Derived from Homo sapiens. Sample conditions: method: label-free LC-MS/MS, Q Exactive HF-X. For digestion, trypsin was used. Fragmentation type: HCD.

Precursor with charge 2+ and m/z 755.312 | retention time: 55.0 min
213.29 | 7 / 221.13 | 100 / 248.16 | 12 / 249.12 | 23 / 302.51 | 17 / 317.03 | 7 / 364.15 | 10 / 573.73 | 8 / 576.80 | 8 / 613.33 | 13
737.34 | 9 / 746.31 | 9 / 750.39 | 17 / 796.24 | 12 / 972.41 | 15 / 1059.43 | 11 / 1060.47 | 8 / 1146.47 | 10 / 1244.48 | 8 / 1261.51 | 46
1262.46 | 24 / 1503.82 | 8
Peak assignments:
mz,ion
248.16,y2 +TK
613.33,y5 +FFA
750.39,y6 +H
972.41,y7 +C(+119.00)
1059.43,y8 +S
1146.47,y9 +S
573.73,y9^2
1261.51,y10 +D
249.12,b2 +TF
364.15,b3 +D
1262.46,b10
1244.48,y10-17
221.13,a2
746.31,parent-18^2
Best candidate: TFDSSC(+119.00)HFFATK
Match probability: 90%
Chemical formula: C66H92N16O21S2 | Calculated monoisotopic mass: 1508.6064 Da | Share of listed intensity explained: 80% | Cleavages seen: 7 of 11 | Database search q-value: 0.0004 | Source protein: SPARC (SPARC, P09486) | Residues: 118-129 | Species: Homo sapiens | Measured neutral mass: 1508.609 Da | Residues whose order the peaks leave open: T1-F2, F8-A10, T11-K12